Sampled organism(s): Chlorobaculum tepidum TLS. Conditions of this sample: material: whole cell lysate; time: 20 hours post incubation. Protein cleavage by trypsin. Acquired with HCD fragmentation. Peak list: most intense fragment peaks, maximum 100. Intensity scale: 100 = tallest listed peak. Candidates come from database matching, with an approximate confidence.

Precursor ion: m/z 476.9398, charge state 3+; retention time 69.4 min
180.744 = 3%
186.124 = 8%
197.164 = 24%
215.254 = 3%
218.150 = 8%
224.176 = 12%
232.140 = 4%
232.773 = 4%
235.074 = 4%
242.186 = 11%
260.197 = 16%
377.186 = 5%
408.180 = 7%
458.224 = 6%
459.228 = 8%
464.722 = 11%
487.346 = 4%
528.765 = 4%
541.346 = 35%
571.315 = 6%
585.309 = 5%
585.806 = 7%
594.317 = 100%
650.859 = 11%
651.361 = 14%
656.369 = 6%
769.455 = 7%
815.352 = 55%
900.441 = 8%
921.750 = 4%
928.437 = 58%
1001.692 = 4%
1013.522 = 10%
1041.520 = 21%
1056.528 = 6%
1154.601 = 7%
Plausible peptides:
- KLPSREESEIIK: 90%
Elemental formula: C62H109N17O21
Monoisotopic mass: 1427.7984 Da
Precursor error: -0.6 ppm
Share of listed intensity explained: 37%
From protein: Citrate lyase, subunit2 (CT1088, Q8KDG2)
Protein positions: 397-408
Measured neutral mass: 1427.798 Da
Peak annotations: 260.197 y2; 594.317 y10^2; 650.859 y11^2; 242.186 b2; 1056.528 b9; 528.765 b9^2; 585.309 b10^2; 585.806 y10-NH3^2; 224.176 b2-H2O; 651.361 y11^2 M+1